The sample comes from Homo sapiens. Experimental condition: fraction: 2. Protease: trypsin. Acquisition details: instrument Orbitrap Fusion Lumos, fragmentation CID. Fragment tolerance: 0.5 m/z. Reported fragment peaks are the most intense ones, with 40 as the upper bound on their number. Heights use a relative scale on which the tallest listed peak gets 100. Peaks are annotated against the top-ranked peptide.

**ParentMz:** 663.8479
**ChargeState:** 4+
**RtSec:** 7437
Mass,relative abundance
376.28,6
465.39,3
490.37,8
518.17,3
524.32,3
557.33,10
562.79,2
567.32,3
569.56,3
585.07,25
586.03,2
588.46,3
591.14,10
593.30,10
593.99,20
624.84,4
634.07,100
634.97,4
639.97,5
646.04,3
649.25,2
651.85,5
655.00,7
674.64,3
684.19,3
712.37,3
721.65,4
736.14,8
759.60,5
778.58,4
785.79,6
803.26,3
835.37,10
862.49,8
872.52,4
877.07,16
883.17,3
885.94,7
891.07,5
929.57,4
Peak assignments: 376.28 y1, 490.37 y2, 778.58 y13(2+), 862.49 y15(2+), 891.07 y16(2+), 588.46 b4, 872.52 b7, 929.57 b8, 634.07 b12-18(2+)
Rank 1: [TMT6plex]-GIGMGNIGPAGMGM[Oxidation]EGIGFGINK[TMT6plex] [0.50] / [TMT6plex]-GIGMGNIGPAGM[Oxidation]GMEGIGFGINK[TMT6plex] [0.40]
From protein: Heterogeneous nuclear ribonucleoprotein M (HNRNPM, P52272) | Protein's organism: Homo sapiens | Measured neutral mass: 2651.362 Da